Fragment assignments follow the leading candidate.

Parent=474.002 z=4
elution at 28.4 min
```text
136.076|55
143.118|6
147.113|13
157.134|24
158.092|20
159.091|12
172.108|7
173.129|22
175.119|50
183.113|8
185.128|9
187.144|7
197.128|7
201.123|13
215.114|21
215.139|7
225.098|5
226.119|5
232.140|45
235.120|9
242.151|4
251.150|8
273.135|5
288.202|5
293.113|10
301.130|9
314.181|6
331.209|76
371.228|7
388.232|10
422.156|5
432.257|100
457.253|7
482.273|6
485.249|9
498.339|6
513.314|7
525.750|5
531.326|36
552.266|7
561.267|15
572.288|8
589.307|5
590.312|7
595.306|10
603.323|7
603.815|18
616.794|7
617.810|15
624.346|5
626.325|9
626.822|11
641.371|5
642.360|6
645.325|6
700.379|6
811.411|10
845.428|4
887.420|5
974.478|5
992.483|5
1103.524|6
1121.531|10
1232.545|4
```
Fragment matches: y1 at 175.119; y2 at 232.140; y3 at 331.209; y4 at 432.257; y5 at 531.326; b2 at 185.128; b4 at 485.249; b5 at 572.288; b6 at 700.379; b8 at 992.483; b9 at 1121.531; b9²⁺ at 561.267; b10²⁺ at 617.810; y1-NH3 at 158.092; y2-NH3 at 215.114; y3-NH3 at 314.181; y5-H2O at 513.314; y6-H2O at 641.371; y6-NH3 at 642.360; b7-H2O at 845.428; b8-H2O at 974.478; b9-H2O at 1103.524; b9-H2O²⁺ at 552.266; a2 at 157.134; a4 at 457.253; int. VT-CO at 173.129; int. VT-H2O at 183.113; int. VT at 201.123; int. HS at 225.098; int. LQ at 242.151; int. YH-CO at 273.135; int. YE at 293.113; int. YH at 301.130; int. YEE at 422.156; immonium Y at 136.076
Suggested sequence: ALYHSKYEELQVTVGR, near certain, 99%
Modified residues: none
Formula: C85H133N23O26
Bonds covered: 12 of 15
Neutral mass: 1891.979 Da
Peptide ends: one end was not made by the enzyme

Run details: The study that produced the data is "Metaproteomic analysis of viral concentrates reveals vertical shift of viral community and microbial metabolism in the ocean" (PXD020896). Sample conditions: organism: marine metagenome; material: seawater viral concentrate; extract: exoproteins 10 kDa to 0.2 µm, TCA/acetone precipitated. The sample was digested using trypsin. Fragment spectra were generated by HCD and measured on Q Exactive.